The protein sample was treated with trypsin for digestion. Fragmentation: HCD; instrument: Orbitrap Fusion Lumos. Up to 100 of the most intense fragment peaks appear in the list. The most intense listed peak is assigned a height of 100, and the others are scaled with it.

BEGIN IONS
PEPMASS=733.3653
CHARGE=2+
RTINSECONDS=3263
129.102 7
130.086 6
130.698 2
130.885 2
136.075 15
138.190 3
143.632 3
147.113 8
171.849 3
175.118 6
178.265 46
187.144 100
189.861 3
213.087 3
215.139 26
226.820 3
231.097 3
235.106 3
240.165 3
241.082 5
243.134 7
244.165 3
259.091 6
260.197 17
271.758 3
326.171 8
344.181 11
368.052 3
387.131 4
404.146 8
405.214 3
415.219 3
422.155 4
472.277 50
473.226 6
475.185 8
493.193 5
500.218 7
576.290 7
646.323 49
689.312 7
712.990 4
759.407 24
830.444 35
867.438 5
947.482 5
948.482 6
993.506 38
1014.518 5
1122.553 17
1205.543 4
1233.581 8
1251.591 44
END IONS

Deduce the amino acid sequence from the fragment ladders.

The precursor is at m/z 733.3653, its charge is 2+, and its neutral mass is 1464.716 Da.

The y series goes from the C-terminus, and its starting value is water plus a proton (19.018):
y1 147.113: +128.095 = K
y2 260.197: +113.084 = L/I
y4 472.277: +212.080 = maybe D + P; order not shown
y? 646.323: +174.046 = a gap consistent with S + S
y? 759.407: +113.084 = L/I
y? 830.444: +71.037 = A
y? 993.506: +163.062 = Y
y? 1122.553: +129.047 = E
y? 1251.591: +129.038 = E
Gap from the last y ion to MH+: 214.13 = maybe L/I + T; order not shown

b ions read from the N-terminal end; the starting point is a proton (1.007):
b2 215.139: +214.132 = maybe L/I + T; order not shown
b3 344.181: +129.042 = E
b4 473.226: +129.045 = E

Putting the steps together: [214.132]EEYAL[174.046][212.080]LK. This is not a full sequence. Mass does not tell L from I, so L stands for either.

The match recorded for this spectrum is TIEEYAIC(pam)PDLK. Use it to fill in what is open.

214.132 = TI (calculated 214.132)
174.046 = C(pam) (calculated 174.046)
212.080 = PD (calculated 212.080)
Calculated mass 1464.717 Da; observed 1464.716 Da.

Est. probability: 90%
Identified fragments: y1-H2O (129.10) | y1-NH3 (130.09) | Y immonium (136.08) | y1 (147.11) | a2 (187.14) | int(PD) (213.09) | b2 (215.14) | int(EE-CO) (231.10) | int(YA) (235.11) | int(EE-H2O) (241.08) | int(IE) (243.13) | int(EE) (259.09) | y2 (260.20) | b3-H2O (326.17) | b3 (344.18) | int(C(pam)PD) (387.13) | int(EEY-H2O) (404.15) | int(EEY) (422.16) | y4 (472.28) | b4 (473.23) | int(EEYA) (493.19) | int(IC(pam)PD) (500.22) | y5 (646.32) | b6-H2O (689.31) | y6 (759.41) | y7 (830.44) | y8 (993.51) | y9 (1122.55) | y10-H2O (1233.58) | y10 (1251.59)